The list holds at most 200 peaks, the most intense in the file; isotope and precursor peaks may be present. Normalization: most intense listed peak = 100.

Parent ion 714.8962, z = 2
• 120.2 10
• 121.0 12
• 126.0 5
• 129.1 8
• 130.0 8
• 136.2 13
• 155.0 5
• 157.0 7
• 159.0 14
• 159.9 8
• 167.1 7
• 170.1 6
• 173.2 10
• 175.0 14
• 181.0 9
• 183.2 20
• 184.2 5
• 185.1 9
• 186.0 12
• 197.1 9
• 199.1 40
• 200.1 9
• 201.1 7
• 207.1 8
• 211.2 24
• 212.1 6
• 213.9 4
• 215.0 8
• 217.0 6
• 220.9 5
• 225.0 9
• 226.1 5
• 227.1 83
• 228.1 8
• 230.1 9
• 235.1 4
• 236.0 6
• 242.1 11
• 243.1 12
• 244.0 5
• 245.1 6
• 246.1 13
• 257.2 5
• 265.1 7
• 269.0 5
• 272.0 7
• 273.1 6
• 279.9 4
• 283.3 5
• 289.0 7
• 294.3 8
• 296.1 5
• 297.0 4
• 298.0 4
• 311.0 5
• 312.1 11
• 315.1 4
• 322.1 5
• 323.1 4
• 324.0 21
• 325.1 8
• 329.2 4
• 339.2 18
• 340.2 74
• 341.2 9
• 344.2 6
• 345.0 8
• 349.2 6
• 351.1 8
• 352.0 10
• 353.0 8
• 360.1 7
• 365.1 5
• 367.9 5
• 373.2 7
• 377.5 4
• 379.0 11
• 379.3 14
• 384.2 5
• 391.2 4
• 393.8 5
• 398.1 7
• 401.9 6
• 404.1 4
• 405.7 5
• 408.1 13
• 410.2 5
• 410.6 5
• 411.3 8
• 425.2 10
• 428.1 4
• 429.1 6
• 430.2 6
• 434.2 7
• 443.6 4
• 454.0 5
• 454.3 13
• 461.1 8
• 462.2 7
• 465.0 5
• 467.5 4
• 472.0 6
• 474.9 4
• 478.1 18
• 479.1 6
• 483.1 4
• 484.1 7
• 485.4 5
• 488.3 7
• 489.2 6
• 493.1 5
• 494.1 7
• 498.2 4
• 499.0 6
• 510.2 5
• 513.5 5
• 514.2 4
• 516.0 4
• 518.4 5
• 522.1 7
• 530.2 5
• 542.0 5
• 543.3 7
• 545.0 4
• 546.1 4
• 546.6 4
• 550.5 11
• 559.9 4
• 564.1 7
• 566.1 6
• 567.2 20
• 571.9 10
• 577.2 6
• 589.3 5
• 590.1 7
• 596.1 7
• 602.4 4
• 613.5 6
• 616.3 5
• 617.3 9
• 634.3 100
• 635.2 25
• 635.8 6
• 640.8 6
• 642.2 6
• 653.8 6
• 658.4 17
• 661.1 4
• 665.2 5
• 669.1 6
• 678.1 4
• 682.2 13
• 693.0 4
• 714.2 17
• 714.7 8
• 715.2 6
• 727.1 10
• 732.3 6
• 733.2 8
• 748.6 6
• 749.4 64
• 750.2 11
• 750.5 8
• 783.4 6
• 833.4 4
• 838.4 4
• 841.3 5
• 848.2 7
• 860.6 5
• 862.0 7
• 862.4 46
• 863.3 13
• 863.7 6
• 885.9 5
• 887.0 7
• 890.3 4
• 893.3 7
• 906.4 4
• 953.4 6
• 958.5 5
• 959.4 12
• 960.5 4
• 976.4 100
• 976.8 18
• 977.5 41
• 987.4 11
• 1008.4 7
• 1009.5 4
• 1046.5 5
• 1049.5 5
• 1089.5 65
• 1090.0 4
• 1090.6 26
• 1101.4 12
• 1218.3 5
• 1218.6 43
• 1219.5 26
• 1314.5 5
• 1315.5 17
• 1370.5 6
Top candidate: LPEINLDGVVGFR
Match confidence: 0.99
Modifications: none
Theoretical neutral mass: 1427.7773 Da
Intensity explained: 36%
Neutral mass: 1427.778 Da
Fragment assignments: 634.3: y6; 976.4: y9; 340.2: b3; 1089.5: y10; 749.4: y7; 862.4: y8; 1218.6: y11; 1219.5: y11 13C; 635.2: y6 13C; 211.2: b2; 183.2: a2; 567.2: b5; 478.1: y4; 658.4: y12^2+; 1315.5: y12; 175.0: y1; 863.3: y8 13C; 959.4: y9-NH3; 312.1: a3; 425.2: a4; 461.1: y4-NH3; 157.0: y1-H2O; 577.2: y5; 479.1: y4 13C; 732.3: y7-NH3; 958.5: y9-H2O; 960.5: y9-NH3 13C

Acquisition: Proteolytic enzyme: trypsin. MS/MS fragmentation: HCD. Fragment tolerance: 0.5 m/z.